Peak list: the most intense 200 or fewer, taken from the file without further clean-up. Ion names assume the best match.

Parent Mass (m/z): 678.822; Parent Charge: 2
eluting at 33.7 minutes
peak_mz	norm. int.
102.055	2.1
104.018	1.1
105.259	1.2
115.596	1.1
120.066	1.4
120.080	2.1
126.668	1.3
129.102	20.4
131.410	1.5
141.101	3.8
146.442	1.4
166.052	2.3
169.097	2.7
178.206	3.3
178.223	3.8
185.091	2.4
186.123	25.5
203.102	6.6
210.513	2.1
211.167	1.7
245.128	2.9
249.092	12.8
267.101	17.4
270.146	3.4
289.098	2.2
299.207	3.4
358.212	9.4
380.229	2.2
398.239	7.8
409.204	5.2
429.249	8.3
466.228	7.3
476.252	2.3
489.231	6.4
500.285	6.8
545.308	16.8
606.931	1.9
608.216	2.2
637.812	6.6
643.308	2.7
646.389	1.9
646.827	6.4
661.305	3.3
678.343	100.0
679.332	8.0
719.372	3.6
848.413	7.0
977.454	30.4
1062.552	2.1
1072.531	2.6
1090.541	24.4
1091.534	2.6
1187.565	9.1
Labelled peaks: 120.07: y1, 267.10: y2, 719.37: b6, 848.41: b7, 977.45: b8, 489.23: b8(2+), 1090.54: b9, 102.06: y1-18, 203.10: y2-64, 249.09: y2-18, 1072.53: b9-18, 1062.55: a9, 120.08: imm. F
Best candidate: KQLSDFEEIM(ox)T
Assignment confidence: 99%
Close rivals: none found
Modifications: oxidation on M10
Formula: C58H93N13O22S
Intensity explained: 29%
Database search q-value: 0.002
Measured neutral mass: 1355.629 Da
Peptide ends: one end was not made by the enzyme
Residues whose order the peaks leave open: K1-F6

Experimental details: Synthetic tryptic peptide pools, 1 h LC gradient, Orbitrap Fusion Lumos, DDA with HCD, ion trap CID, ETD fragmentation methods. MS2 fragmentation method: HCD. The peptides are synthetic standards.